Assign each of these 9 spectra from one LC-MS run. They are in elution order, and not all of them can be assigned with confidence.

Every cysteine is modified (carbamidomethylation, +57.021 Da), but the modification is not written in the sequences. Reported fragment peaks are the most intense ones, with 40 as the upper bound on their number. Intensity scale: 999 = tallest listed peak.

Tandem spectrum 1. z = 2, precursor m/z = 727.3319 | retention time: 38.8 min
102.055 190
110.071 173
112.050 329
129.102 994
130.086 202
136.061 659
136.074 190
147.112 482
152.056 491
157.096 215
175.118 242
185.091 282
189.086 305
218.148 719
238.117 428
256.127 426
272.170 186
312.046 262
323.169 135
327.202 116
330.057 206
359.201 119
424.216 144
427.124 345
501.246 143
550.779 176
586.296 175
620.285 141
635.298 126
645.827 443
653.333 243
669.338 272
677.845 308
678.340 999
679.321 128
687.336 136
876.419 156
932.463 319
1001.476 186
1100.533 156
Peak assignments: y1 = 147.112, y2 = 218.148, y6 = 620.285, y9 = 932.463, b2 = 185.091, b3 = 256.127, y1-H2O = 129.102, y1-NH3 = 130.086, y10-H3PO4 = 1001.476, y10-H3PO4++ = 501.246, y11-H3PO4++ = 550.779, y12-H3PO4++ = 586.296, b3-H2O = 238.117, b5-H3PO4 = 424.216, a2 = 157.096, precursor-H3PO4++ = 678.340, imm(E) = 102.055
Ranking:
#1 SPAVS(ph)PSKASEDAK	confident, 99%

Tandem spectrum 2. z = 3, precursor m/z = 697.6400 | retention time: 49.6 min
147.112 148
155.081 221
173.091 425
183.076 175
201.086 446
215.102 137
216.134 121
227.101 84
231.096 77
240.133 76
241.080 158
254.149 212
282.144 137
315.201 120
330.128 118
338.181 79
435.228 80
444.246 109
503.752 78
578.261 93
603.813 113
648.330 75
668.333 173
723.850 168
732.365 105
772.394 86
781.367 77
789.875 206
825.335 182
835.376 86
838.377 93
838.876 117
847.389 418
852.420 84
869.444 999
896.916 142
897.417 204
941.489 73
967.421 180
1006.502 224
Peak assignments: y1 = 147.112, y8 = 967.421, b2 = 201.086, y2-H3PO4 = 216.134, y3-H3PO4 = 315.201, y7-H3PO4 = 772.394, y8-H3PO4 = 869.444, y8-H3PO4++ = 435.228, y9-H3PO4 = 1006.502, y9-H3PO4++ = 503.752, y11-H3PO4++ = 603.813, y12-H3PO4++ = 668.333, y13-H3PO4++ = 732.365, y14-H3PO4++ = 789.875, y15-H3PO4++ = 847.389, y16-H3PO4++ = 896.916, b2-H2O = 183.076, b3-H2O = 282.144, a2 = 173.091, int. VD = 215.102, int. VDD = 330.128, int. SLH = 338.181, y16-H3PO4++ M+1 = 897.417
Ranking:
#1 EAVDDQESLHPSNQQVS(ph)K	fairly confident, 95%
#2 EAVDDQESLHPS(ph)NQQVSK	doubtful, 5%
Positional isomers that this scan does not fully resolve.

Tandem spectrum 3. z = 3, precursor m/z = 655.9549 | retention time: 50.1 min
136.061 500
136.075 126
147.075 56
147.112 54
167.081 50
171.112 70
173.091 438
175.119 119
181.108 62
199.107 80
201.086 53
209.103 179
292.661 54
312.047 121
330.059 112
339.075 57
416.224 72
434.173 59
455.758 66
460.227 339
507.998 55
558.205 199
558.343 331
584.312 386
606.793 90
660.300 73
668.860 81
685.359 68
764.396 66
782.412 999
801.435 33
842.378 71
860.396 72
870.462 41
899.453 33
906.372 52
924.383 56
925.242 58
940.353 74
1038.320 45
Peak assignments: y1 = 175.119, y4 = 416.224, y6 = 584.312, y6++ = 292.661, y7 = 685.359, y8 = 782.412, y9++ = 455.758, y13++ = 668.860, b2 = 209.103, y8-H2O = 764.396, b8-H2O = 925.242, b9-H2O = 1038.320, a2 = 181.108, int. PT-CO = 171.112, int. PT = 199.107
Ranking:
#1 HASS(ph)S(ph)PESLKPTPAPGSR	tentative, 40%
#2 HAS(ph)SS(ph)PESLKPTPAPGSR	tentative, 40%
#3 HAS(ph)S(ph)SPESLKPTPAPGSR	doubtful, 10%
Positional isomers that this scan does not fully resolve.

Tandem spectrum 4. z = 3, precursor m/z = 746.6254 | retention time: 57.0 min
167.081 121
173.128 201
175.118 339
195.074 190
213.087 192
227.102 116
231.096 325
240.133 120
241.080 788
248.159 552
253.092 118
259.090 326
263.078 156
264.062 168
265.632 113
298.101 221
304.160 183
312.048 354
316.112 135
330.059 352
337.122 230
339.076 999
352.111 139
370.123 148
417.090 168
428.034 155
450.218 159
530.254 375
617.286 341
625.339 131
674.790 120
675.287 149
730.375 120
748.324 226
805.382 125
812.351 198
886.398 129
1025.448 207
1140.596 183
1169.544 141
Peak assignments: y2 = 248.159, y4 = 450.218, b2 = 259.090, y10-H3PO4 = 1025.448, y13-H3PO4++ = 674.790, y14-H3PO4++ = 748.324, y16-H3PO4++ = 812.351, b2-H2O = 241.080, b3-H2O = 370.123, a2 = 231.096, int. EEG = 316.112, y13-H3PO4++ M+1 = 675.287
Ranking:
#1 EEEEGAFGEHGSQGT(ph)YSDTK	tentative, 50%
#2 EEEEGAFGEHGS(ph)QGTYSDTK	doubtful, 35%
Positional isomers that this scan does not fully resolve.

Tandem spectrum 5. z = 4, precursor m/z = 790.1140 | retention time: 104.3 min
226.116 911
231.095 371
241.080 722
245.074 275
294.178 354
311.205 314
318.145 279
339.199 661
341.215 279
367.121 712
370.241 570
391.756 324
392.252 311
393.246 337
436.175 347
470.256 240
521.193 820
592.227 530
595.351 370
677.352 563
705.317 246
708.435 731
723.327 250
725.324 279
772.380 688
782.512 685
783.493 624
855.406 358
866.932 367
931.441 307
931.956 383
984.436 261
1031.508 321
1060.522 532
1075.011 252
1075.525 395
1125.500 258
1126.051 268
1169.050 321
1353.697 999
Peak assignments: y2 = 294.178, y3 = 393.246, y9 = 1060.522, y12 = 1353.697, y12++ = 677.352, y16++ = 866.932, y17++ = 931.441, y19++ = 1031.508, y20++ = 1075.011, y22++ = 1169.050, b2-H2O = 241.080, b8-H3PO4 = 723.327, a2 = 231.095, int. PGA = 226.116, int. PGAL = 339.199
Ranking:
#1 EEGS(ph)PGALSTSTVEGAHNPPVSSSKYDVFK	leaning, 70%
#2 EEGSPGALS(ph)TSTVEGAHNPPVSSSKYDVFK	doubtful, 10%
Positional isomers that this scan does not fully resolve.

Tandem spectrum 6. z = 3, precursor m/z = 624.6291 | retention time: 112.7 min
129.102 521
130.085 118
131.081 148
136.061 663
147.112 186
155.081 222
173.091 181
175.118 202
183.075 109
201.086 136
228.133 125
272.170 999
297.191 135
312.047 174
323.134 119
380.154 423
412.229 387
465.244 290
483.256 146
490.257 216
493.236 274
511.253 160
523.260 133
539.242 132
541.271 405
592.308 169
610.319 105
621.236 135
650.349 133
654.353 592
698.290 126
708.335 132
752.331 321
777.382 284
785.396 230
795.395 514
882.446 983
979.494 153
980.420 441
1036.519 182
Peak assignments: y1 = 175.118, y2 = 272.170, y6 = 752.331, y8 = 980.420, y9++ = 539.242, b6 = 511.253, b7 = 610.319, b9 = 795.395, y4-H3PO4 = 412.229, y5-H3PO4 = 541.271, y5-H2O = 621.236, y6-H3PO4 = 654.353, y7-H3PO4 = 785.396, y8-H3PO4 = 882.446, y9-H3PO4 = 979.494, y9-H3PO4++ = 490.257, y10-H3PO4 = 1036.519, b4-H2O = 323.134, b5-H2O = 380.154, b6-H2O = 493.236, b7-H2O = 592.308, b9-H2O = 777.382, a6 = 483.256, int. GP = 155.081, int. EA-CO = 173.091, int. EA-H2O = 183.075, int. EA = 201.086, int. VQ = 228.133
Ranking:
#1 EGPGGIVQGPPMLEAS(ph)PR	confident, 99%

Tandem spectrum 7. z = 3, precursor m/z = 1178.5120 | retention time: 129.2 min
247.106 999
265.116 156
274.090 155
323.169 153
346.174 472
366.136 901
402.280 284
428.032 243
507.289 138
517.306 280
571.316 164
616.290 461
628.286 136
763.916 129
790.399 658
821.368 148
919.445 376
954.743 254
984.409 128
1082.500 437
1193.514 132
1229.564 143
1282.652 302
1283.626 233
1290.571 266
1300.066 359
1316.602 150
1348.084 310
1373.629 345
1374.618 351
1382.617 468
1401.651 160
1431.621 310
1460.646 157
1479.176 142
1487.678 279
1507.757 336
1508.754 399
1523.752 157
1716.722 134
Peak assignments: y3 = 402.280, y4 = 517.306, y7 = 790.399, y8 = 919.445, y9 = 1082.500, y10 = 1229.564, y11 = 1316.602, y12 = 1373.629, y13 = 1460.646, b2 = 265.116, y16-NH3 = 1716.722, y26-H3PO4++ = 1431.621, b2-H2O = 247.106, b3-H2O = 346.174
Ranking:
#1 YTVPLPS(ph)PVQDS(ph)ENLSGESGSFYEGTDDKVR	tentative, 40%
#2 YTVPLPS(ph)PVQDSENLS(ph)GESGSFYEGTDDKVR	tentative, 40%
#3 YTVPLPSPVQDS(ph)ENLS(ph)GESGSFYEGTDDKVR	doubtful, 10%
Positional isomers that this scan does not fully resolve.

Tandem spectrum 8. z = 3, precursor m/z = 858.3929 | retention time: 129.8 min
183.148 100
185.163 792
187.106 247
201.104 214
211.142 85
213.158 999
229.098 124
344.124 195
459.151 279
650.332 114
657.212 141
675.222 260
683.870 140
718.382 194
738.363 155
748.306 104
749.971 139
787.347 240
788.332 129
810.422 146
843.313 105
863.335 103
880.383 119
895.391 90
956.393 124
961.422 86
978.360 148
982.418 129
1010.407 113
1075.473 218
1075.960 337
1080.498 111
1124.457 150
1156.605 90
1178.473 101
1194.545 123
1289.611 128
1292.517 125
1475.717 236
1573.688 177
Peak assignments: y2 = 187.106, y6 = 748.306, y7 = 863.335, y8 = 978.360, y10 = 1178.473, y11 = 1292.517, y14 = 1573.688, y14++ = 787.347, y16++ = 895.391, y18++ = 1010.407, y20++ = 1124.457, y20+++ = 749.971, b2 = 213.158, y6-H3PO4 = 650.332, y8-H3PO4 = 880.383, y10-H3PO4 = 1080.498, y11-H3PO4 = 1194.545, y14-H3PO4 = 1475.717, y14-H3PO4++ = 738.363, y18-H3PO4++ = 961.422, y20-H3PO4++ = 1075.473, a2 = 185.163, int. LP-CO = 183.148, int. PM-CO = 201.104, int. LP = 211.142, int. PM = 229.098, int. PMD = 344.124, int. PMDD = 459.151, int. PMDDSE = 675.222
Ranking:
#1 LVLPMDDSEPALNSLDDTRHS(ph)PA	fairly confident, 90%
#2 LVLPMDDSEPALNSLDDT(ph)RHSPA	doubtful, 10%
Positional isomers that this scan does not fully resolve.

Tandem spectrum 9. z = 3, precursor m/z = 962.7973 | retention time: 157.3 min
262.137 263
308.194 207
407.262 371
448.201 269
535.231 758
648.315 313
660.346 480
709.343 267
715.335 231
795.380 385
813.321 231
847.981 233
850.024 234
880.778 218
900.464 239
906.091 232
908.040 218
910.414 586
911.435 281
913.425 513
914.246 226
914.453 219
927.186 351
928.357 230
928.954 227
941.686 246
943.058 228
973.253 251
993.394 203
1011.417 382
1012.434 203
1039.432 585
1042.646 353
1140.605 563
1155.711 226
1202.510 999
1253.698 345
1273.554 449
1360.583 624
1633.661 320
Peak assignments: y2 = 262.137, y4 = 448.201, y5 = 535.231, y6 = 648.315, y7 = 795.380, y8 = 910.414, y9 = 1039.432, y10 = 1202.510, y11 = 1273.554, y12 = 1360.583, y15 = 1633.661, b10 = 1140.605, b11 = 1253.698, b10-H3PO4 = 1042.646, b11-H3PO4 = 1155.711, int. PPL = 308.194
Ranking:
#1 VLSPLRS(ph)PPLIGSESAYEDFLSADDK	tentative, 50%
#2 VLS(ph)PLRSPPLIGSESAYEDFLSADDK	tentative, 40%
Positional isomers that this scan does not fully resolve.

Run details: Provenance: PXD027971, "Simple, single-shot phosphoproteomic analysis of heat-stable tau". The study's record names Macaca mulatta and Rattus norvegicus. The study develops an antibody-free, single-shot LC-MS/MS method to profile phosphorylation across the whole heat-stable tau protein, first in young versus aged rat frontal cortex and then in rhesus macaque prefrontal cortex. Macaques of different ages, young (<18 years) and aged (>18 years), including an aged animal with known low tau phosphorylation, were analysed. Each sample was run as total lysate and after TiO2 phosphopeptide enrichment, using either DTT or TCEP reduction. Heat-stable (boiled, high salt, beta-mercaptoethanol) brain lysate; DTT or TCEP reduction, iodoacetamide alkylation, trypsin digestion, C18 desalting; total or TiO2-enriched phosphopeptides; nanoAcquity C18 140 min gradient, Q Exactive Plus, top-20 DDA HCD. The peptides come from proteins digested with trypsin.